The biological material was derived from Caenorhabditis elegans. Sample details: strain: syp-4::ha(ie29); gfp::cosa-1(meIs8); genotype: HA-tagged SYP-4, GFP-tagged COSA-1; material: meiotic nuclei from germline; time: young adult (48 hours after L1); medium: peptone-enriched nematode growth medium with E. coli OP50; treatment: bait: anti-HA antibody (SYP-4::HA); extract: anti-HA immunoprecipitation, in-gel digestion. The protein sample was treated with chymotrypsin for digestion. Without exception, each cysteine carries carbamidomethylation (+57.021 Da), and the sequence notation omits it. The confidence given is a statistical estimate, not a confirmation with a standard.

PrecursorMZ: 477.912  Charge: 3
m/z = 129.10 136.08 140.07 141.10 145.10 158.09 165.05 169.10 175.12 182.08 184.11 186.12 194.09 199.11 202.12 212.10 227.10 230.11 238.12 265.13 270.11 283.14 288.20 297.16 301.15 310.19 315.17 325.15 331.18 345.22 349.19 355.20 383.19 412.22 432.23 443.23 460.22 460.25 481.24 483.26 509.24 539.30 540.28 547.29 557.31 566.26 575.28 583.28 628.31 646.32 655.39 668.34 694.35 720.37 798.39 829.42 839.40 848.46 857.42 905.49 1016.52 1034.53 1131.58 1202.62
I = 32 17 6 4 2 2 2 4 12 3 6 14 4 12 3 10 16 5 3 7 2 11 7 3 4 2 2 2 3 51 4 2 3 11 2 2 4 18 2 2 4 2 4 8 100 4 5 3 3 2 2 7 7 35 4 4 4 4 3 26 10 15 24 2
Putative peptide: QTAPEGKYPDGIR
Probability: 0.99
Competing matches: n/a
Modified residues: none
Formula: C62H98N18O21
Calculated mass: 1430.7154 Da
Bond coverage: 11 of 12
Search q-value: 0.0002
Organism: Caenorhabditis elegans
Measured neutral mass: 1430.714 Da
Cleavage: one end was not made by the enzyme
Order not fixed by the main ion series: Q1-T2
Ion assignments:
136.08,imm(Y)
141.10,AP-CO internal
158.09,y1-NH3
169.10,AP internal
175.12,y1
186.12,GK internal
199.11,PE-CO internal
202.12,a2
212.10,b2-H2O
227.10,PE internal
230.11,b2
270.11,PDG internal
283.14,b3-H2O
288.20,y2
297.16,EGK-H2O internal
301.15,b3
315.17,EGK internal
345.22,y3
349.19,GKY internal
383.19,PDGI internal
412.22,PEGK internal
443.23,y4-NH3
460.25,y4
509.24,b5-H2O
539.30,y5-H2O
540.28,y5-NH3
557.31,y5
566.26,b6-H2O
575.28,PEGKY internal
694.35,b7-H2O
720.37,y6
848.46,y7
857.42,b8-H2O
905.49,y8
1016.52,y9-H2O
1034.53,y9
1131.58,y10
1202.62,y11